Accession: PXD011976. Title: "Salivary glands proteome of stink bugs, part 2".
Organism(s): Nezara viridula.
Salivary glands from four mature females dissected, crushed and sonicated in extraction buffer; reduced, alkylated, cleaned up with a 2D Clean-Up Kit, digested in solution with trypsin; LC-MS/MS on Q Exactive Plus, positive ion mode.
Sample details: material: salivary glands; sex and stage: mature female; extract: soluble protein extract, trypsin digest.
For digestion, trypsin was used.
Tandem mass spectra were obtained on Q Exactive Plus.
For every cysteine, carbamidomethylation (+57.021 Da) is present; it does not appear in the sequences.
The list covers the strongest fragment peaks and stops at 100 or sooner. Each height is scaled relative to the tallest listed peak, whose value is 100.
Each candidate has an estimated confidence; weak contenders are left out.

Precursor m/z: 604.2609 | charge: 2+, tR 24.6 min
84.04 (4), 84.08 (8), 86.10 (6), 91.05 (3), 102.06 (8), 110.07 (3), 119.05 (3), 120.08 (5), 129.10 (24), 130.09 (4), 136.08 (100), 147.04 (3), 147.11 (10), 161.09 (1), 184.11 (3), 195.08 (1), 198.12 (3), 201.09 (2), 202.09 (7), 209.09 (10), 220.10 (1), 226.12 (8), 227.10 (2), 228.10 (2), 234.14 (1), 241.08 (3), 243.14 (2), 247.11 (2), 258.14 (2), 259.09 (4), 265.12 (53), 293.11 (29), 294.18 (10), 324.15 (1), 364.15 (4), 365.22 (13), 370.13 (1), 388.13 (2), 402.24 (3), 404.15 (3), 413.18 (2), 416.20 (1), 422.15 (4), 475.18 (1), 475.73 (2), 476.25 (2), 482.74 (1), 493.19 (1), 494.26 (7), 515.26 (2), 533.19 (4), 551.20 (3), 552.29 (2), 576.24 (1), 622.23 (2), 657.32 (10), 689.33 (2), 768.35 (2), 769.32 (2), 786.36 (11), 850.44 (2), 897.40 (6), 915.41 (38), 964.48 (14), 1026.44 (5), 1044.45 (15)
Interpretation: YEEEYEAFK
Conf.: 0.99
Close rivals: -
Calculated mass: 1206.5081 Da
Mass error: -0.7 ppm
Explained intensity: 79%
Source protein: acid phosphatase (NEZAVI_LOCUS8492, A0A9P0MQG2)
Residues: 164-172
Neutral mass: 1206.507 Da
Stretches of unproven order: none
What each peak is: y1 (147.11), y2 (294.18), y3 (365.22), y4 (494.26), y5 (657.32), y6 (786.36), y7 (915.41), y8 (1044.45), b2 (293.11), b3 (422.15), b4 (551.20), y1-H2O (129.10), y1-NH3 (130.09), y4-H2O (476.25), y6-H2O (768.35), y7-H2O (897.40), y8-H2O (1026.44), b3-H2O (404.15), b4-H2O (533.19), a2 (265.12), internal EA (201.09), internal EE-H2O (241.08), internal EE (259.09), internal YEA (364.15), internal EEE-H2O (370.13), internal EEE (388.13), internal EYEA (493.19), immonium E-H2O (84.04), immonium K-NH3 (84.08), immonium E (102.06), immonium F (120.08), immonium Y (136.08)